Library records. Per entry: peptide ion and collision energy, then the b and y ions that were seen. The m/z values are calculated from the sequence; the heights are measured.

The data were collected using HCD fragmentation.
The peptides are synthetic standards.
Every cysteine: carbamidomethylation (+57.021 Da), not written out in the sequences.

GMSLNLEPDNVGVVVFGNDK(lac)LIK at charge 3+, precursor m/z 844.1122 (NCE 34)
147.1128/24 <y1>
189.0692/7 <b2>
260.1969/9 <y2>
276.1013/8 <b3>
373.2809/11 <y3>
389.1853/4 <b4>
503.2282/4 <b5>
503.7820/5 <y8++>
573.3970/17 <y4>
616.3123/8 <b6>
688.4240/7 <y5>
745.3549/12 <b7>
802.4669/13 <y6>
859.4883/84 <y7>
1006.5568/100 <y8>
1071.4775/12 <b10>
1105.6252/60 <y9>
1170.5459/6 <b11>
1204.6936/32 <y10>
1227.5674/17 <b12>
1303.7620/3 <y11>
1326.6359/15 <b13>
1360.7834/17 <y12>

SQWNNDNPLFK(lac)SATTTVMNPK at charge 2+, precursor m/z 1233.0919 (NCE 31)
147.1128/14 <y1>
216.0979/51 <b2>
244.1656/80 <y2>
358.2085/53 <y3>
402.1772/25 <b3>
489.2490/63 <y4>
516.2201/15 <b4>
525.2684/4 <y10++>
588.3174/26 <y5>
630.2631/18 <b5>
689.3651/21 <y6>
698.8607/2 <y12++>
745.2900/20 <b6>
752.3468/4 <b12++>
755.4027/2 <y13++>
790.4128/26 <y7>
803.9291/12 <y14++>
859.3329/18 <b7>
891.4604/31 <y8>
918.4641/2 <y16++>
939.4368/1 <b16++>
956.3857/4 <b8>
962.4976/31 <y9>
1032.5070/7 <y18++>
1049.5295/100 <y10>
1069.4697/9 <b9>
1125.5466/4 <y19++>
1216.5382/15 <b10>
1249.6456/68 <y11>
1396.7141/34 <y12>
1416.6543/5 <b11>
1503.6863/2 <b12>
1509.7981/1 <y13>
1606.8510/63 <y14>
1675.7711/1 <b14>
1720.8938/10 <y15>
1835.9208/7 <y16>
1949.9637/4 <y17>

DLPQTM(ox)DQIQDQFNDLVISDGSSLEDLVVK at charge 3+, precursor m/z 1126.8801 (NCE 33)
147.1128/42 <y1>
173.1284/10 <y3++>
229.1183/37 <b2>
246.1812/52 <y2>
326.1711/6 <b3>
345.2496/32 <y3>
454.2296/10 <b4>
458.3337/47 <y4>
555.2773/12 <b5>
573.3607/31 <y5>
702.3127/17 <b6>
702.4033/26 <y6>
815.4873/20 <y7>
817.3397/13 <b7>
902.5193/24 <y8>
945.3982/27 <b8>
989.5513/17 <y9>
1046.5729/60 <y10>
1058.4823/41 <b9>
1161.5997/33 <y11>
1186.5409/12 <b10>
1248.6318/100 <y12>
1301.5677/5 <b11>
1361.7158/99 <y13>
1429.6263/8 <b12>
1460.7843/22 <y14>

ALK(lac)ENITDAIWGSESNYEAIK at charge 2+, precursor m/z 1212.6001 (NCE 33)
147.1128/74 <y1>
185.1284/42 <b2>
331.2340/42 <y3>
385.2445/100 <b3>
514.2871/29 <b4>
623.3399/20 <y5>
628.3301/22 <b5>
741.4141/32 <b6>
824.4149/26 <y7>
953.4575/21 <y8>
1040.4895/32 <y9>
1097.5110/95 <y10>
1283.5902/87 <y11>

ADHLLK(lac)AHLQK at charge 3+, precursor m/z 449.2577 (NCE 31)
138.0893/1 <y2++>
147.1128/82 <y1>
187.0713/30 <b2>
219.1108/1 <b4++>
263.1608/27 <y4++>
275.1714/26 <y2>
275.6528/1 <b5++>
298.6794/9 <y5++>
324.1302/100 <b3>
375.7109/7 <b6++>
388.2554/43 <y3>
398.7374/29 <y6++>
411.2294/4 <b7++>
437.2143/48 <b4>
455.2794/49 <y7++>
479.7589/56 <b8++>
511.8215/48 <y8++>
525.3143/37 <y4>
536.3009/17 <b9++>
550.2984/32 <b5>
580.3510/36 <y9++>
596.3515/49 <y5>
600.3302/20 <b10++>
637.8644/8 <y10++>
750.4145/16 <b6>
796.4676/34 <y6>
821.4516/12 <b7>
909.5516/17 <y7>
958.5105/5 <b8>
1022.6357/7 <y8>
1071.5946/2 <b9>

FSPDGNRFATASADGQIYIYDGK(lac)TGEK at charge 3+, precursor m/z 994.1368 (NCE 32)
147.1128/68 <y1>
235.1077/39 <b2>
332.1605/9 <b3>
333.1768/16 <y3>
346.1847/16 <y6++>
434.2245/49 <y4>
447.1874/9 <b4>
485.2298/14 <y8++>
547.2567/25 <b10++>
626.2913/21 <b12++>
634.3406/5 <y5>
691.3621/78 <y6>
719.3233/27 <b14++>
747.8340/4 <b15++>
774.3529/19 <b7>
806.3890/74 <y7>
811.8633/63 <b16++>
868.4053/25 <b17++>
921.4213/11 <b8>
969.4524/100 <y8>
992.4584/23 <b9>
1082.5364/56 <y9>
1093.5061/8 <b10>
1164.5432/7 <b11>
1245.5997/55 <y10>
1322.6124/11 <b13>
1358.6838/52 <y11>
1373.6514/29 <y25++>
1486.7424/8 <y12>
1494.6608/56 <b15>
1622.7194/26 <b16>
1988.9447/7 <y18>

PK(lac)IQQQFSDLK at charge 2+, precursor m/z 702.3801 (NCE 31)
147.1128/55 <y1>
260.1969/42 <y2>
298.1761/100 <b2>
334.1923/2 <b5++>
375.2238/8 <y3>
398.2216/6 <b6++>
411.2602/30 <b3>
462.2558/12 <y4>
471.7558/1 <b7++>
497.2536/1 <y8++>
539.3188/15 <b4>
609.3243/11 <y5>
653.8537/3 <y10++>
667.3774/10 <b5>
737.3828/6 <y6>
795.4359/9 <b6>
865.4414/12 <y7>
942.5043/3 <b7>
993.5000/24 <y8>
1029.5364/2 <b8>
1106.5841/51 <y9>
1144.5634/9 <b9>
1257.6473/1 <b10>
1306.7002/8 <y10>

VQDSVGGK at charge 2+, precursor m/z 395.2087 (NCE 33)
147.1128/100 <y1>
204.1343/11 <y2>
228.1343/16 <b2>
261.1557/3 <y3>
343.1612/31 <b3>
360.2242/9 <y4>
430.1932/8 <b4>
447.2562/42 <y5>
529.2617/9 <b5>

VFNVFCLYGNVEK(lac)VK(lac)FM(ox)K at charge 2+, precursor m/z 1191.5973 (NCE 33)
147.1128/4 <y1>
247.1441/45 <b2>
294.1482/16 <y2>
361.1870/100 <b3>
441.2166/20 <y3>
460.2554/15 <b4>
607.3239/5 <b5>
641.3327/34 <y4>
740.4011/12 <y5>
940.5172/8 <y6>
1069.5598/5 <y7>
1168.6282/2 <y8>
1339.6926/8 <y10>
1502.7560/4 <y11>
1615.8400/1 <y12>

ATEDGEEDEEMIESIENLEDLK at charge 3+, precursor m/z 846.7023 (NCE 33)
147.1128/27 <y1>
173.0921/16 <b2>
260.1969/38 <y2>
302.1347/3 <b3>
375.2238/37 <y3>
417.1616/10 <b4>
474.1831/3 <b5>
487.2637/3 <y8++>
504.2664/37 <y4>
603.2256/12 <b6>
617.3505/23 <y5>
731.3934/49 <y6>
732.2682/13 <b7>
847.2952/14 <b8>
860.4360/100 <y7>
973.5201/38 <y8>
976.3378/18 <b9>
1060.5521/78 <y9>
1105.3804/63 <b10>
1189.5947/76 <y10>
1236.4209/35 <b11>
1302.6787/18 <y11>
1349.5049/6 <b12>
1433.7192/6 <y12>

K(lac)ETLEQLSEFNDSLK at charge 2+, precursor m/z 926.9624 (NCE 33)
147.1128/39 <y1>
260.1969/44 <y2>
330.1660/77 <b2>
347.2289/22 <y3>
431.2137/100 <b3>
462.2558/25 <y4>
544.2977/9 <b4>
576.2988/30 <y5>
673.3403/8 <b5>
723.3672/26 <y6>
852.4098/18 <y7>
939.4418/69 <y8>
1052.5259/34 <y9>
1180.5845/12 <y10>
1309.6271/30 <y11>
1523.7588/10 <y13>

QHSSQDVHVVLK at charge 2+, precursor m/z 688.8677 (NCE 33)
147.1128/50 <y1>
260.1969/63 <y2>
266.1248/49 <b2>
353.1568/10 <b3>
359.2653/65 <y3>
440.1888/5 <b4>
458.3337/24 <y4>
460.2045/18 <b8++>
509.7387/18 <b9++>
559.2729/7 <b10++>
568.2474/5 <b5>
595.3926/29 <y5>
624.8384/22 <y11++>
683.2744/5 <b6>
694.4610/27 <y6>
782.3428/11 <b7>
809.4880/20 <y7>
919.4017/8 <b8>
937.5466/14 <y8>
1018.4701/9 <b9>
1024.5786/42 <y9>
1111.6106/100 <y10>
1117.5385/5 <b10>